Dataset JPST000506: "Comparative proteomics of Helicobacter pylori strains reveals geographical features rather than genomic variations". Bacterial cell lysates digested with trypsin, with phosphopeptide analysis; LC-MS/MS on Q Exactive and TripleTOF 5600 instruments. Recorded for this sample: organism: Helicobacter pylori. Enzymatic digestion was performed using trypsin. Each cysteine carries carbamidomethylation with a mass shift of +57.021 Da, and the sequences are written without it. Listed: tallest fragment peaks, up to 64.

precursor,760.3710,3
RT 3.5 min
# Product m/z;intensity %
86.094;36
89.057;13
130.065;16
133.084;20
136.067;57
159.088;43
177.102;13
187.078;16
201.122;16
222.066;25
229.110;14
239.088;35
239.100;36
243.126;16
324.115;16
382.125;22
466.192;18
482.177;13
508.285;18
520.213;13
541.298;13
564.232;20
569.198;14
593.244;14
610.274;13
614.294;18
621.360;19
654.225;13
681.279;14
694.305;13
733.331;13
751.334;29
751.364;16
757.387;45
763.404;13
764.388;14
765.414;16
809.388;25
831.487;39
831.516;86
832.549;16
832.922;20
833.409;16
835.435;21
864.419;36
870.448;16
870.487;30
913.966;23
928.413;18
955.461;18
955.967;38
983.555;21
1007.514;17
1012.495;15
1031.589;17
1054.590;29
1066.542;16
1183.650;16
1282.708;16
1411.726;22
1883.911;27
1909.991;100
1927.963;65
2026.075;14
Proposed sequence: VRLGDTDLIAEVEHDYTIYG, 0.99
Formula: C101H155N25O35
Calculated monoisotopic mass: 2278.1117 Da
Matched intensity: 25%
Protein match: Urease subunit beta (ureB, P69996)
Location: 21-40
Residues whose order the peaks leave open: V1-R2, L3-D7, H14-Y16, Y19-G20
Annotated peaks: 86.094 immonium L/I, 239.100 y2, 757.387 b7, 913.966 b16²⁺, 955.461 b17-H2O²⁺, 955.967 b17-NH3²⁺, 983.555 b9, 1012.495 y18²⁺, 1054.590 b10, 1183.650 b11, 1282.708 b12, 1411.726 b13, 1927.963 b17